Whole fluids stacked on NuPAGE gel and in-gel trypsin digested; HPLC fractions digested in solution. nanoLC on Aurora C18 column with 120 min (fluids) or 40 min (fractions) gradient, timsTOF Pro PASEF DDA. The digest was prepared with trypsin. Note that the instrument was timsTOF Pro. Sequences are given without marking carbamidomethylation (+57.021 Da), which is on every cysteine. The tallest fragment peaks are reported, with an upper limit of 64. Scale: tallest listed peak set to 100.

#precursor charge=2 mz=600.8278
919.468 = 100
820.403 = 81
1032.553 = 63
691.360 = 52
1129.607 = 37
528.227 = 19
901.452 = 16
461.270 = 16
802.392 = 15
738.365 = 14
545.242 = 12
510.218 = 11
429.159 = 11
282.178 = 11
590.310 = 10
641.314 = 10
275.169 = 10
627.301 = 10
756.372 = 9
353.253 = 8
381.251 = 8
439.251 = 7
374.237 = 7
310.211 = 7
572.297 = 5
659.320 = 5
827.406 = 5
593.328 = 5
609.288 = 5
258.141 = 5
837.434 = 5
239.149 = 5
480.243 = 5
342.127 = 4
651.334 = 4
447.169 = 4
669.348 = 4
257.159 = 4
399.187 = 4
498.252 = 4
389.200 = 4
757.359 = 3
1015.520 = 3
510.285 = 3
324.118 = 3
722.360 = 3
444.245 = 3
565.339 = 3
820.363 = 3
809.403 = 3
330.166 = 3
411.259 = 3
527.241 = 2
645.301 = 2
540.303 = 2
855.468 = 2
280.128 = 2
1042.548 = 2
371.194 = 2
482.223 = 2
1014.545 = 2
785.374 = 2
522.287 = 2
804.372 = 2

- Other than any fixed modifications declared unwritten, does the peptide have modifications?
  No.

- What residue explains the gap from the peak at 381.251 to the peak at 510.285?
  The gap amounts to 129.034; the matching residue is glutamate (E) at residue mass 129.043.

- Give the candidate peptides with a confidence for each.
  - APLVETESVQK [99%]

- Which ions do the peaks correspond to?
  257.16 y2-H2O; 258.14 y2-NH3; 275.17 y2; 282.18 b3; 310.21 internal-PLV; 330.17 internal-VET; 353.25 a4; 374.24 y3; 381.25 b4; 439.25 internal-PLVE; 444.25 y4-NH3; 447.17 internal-ETES; 461.27 y4; 510.29 b5; 540.30 internal-PLVET; 572.30 y5-H2O; 590.31 y5; 593.33 b6-H2O; 691.36 y6; 722.36 b7-H2O; 802.39 y7-H2O; 809.40 b8-H2O; 820.40 y7; 827.41 b8; 901.45 y8-H2O; 919.47 y8; 1014.55 y9-H2O; 1015.52 y9-NH3; 1032.55 y9; 1129.61 y10

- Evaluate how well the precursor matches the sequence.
  The calculated m/z equals 600.8272; accordingly, the error equals +1.1 ppm.

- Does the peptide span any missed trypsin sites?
  No missed sites.

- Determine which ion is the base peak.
  Ion y8 is the peak at m/z 919.468: the last 8 residues (VETESVQK), charge 1+.